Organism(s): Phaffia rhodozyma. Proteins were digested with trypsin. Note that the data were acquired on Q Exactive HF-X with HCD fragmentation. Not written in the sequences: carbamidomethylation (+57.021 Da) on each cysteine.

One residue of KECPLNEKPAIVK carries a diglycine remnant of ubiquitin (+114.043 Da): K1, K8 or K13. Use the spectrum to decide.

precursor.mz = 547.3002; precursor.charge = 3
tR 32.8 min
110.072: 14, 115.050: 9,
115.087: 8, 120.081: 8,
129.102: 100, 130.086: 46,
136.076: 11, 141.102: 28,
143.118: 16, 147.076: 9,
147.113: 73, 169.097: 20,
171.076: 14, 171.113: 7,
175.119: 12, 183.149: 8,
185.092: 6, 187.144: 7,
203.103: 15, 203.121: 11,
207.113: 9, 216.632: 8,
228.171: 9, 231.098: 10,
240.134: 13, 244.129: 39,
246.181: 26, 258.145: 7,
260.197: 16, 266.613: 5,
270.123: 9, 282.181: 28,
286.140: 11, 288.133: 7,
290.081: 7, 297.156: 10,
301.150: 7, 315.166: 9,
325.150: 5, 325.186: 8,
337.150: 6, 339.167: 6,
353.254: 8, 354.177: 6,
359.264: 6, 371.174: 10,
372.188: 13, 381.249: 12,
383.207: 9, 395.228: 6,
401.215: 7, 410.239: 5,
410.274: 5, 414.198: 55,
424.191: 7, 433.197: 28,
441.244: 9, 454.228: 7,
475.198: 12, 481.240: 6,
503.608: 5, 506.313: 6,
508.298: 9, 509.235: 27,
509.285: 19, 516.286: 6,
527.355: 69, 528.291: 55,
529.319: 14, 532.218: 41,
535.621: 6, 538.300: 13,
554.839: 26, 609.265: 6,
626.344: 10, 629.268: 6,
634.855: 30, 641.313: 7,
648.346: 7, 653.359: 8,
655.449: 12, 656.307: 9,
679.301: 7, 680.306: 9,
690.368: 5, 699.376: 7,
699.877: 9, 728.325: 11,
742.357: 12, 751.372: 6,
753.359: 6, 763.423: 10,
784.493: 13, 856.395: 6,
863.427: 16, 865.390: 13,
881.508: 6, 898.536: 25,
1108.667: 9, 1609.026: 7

Localization to K1 is in line with b3 at 532.218, y10++ at 554.839 and y11++ at 634.855; localization to K8 is not. A fit to y1 at 147.113, y5 at 527.355 and b3 at 532.218 is obtained with K1 and not with K13. The modification lies on K1, hence K[GG]ECPLNEKPAIVK.

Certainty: secure, 99%
Identified fragments:
129.10: y1-H2O
130.09: y1-NH3
147.11: y1
228.17: y2-H2O
246.18: y2
266.61: b3++
282.18: PAI internal
325.19: PLN internal
354.18: b2-H2O
359.26: y3
371.17: CPL internal
372.19: b2
381.25: PAIV internal
410.27: KPAI internal
454.23: PLNE internal
506.31: y9++
527.36: y5
532.22: b3
554.84: y10++
626.34: y11-NH3++
629.27: b4
634.86: y11++
641.31: b10++
655.45: y6
690.37: y12-H2O++
699.38: y12++
699.88: y12++ isotope
742.36: b5
784.49: y7
856.40: b6
881.51: y8-NH3
898.54: y8
1108.67: y10